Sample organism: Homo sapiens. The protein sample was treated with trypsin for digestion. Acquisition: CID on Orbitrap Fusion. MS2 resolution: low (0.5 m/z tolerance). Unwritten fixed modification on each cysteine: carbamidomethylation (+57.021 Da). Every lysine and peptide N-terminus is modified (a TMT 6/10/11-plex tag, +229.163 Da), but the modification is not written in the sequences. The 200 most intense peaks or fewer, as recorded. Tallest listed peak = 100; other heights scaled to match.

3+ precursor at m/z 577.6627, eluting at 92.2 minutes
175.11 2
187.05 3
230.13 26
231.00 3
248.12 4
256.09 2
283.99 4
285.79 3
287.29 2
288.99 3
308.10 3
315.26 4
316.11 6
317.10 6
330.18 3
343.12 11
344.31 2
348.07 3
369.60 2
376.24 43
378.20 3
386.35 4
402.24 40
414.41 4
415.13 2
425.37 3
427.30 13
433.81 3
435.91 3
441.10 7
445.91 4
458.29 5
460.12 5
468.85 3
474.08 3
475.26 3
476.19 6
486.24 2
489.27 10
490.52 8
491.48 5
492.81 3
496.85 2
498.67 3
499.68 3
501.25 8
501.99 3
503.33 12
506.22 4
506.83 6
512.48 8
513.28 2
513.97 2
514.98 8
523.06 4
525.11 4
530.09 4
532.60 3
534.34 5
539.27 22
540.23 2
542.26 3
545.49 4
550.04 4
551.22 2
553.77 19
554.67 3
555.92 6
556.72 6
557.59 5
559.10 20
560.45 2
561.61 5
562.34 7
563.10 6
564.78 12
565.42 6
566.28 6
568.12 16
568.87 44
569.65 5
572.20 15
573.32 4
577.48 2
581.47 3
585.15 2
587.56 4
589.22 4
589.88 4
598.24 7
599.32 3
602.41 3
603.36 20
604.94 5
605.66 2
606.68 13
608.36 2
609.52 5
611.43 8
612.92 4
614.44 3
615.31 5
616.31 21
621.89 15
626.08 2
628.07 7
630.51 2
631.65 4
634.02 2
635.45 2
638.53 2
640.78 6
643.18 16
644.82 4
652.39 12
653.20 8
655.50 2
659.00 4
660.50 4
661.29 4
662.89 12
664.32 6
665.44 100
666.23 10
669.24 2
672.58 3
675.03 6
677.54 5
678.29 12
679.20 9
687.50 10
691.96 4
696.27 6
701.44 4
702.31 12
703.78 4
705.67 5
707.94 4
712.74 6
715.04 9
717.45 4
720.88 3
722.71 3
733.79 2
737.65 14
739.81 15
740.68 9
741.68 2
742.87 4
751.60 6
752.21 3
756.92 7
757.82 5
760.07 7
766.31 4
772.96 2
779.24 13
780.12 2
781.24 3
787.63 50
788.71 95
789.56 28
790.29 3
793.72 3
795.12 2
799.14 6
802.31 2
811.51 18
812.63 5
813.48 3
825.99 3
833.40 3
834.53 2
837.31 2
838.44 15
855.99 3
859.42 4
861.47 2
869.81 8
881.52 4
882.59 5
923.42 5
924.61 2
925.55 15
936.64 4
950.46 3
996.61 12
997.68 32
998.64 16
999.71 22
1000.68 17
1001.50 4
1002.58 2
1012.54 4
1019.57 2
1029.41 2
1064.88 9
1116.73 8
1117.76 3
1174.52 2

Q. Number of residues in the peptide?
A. The peptide is 11 residues long.

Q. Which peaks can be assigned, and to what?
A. y1 (376.24) | y2 (489.27) | y3 (603.36) | y4 (702.31) | y6 (1019.57) | y7 (1116.73) | y7++ (559.10) | y9++ (665.44) | b2 (402.24) | b4 (615.31) | b7 (1029.41) | b8++ (564.78) | b9++ (621.89) | b10++ (678.29) | y7 iso1 (1117.76)

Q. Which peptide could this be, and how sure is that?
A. GDGRPWMVNIK
Reliability: high

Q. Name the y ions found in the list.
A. y1, y2, y3, y4, y6, y7 and y9.

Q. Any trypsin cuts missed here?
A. None were missed.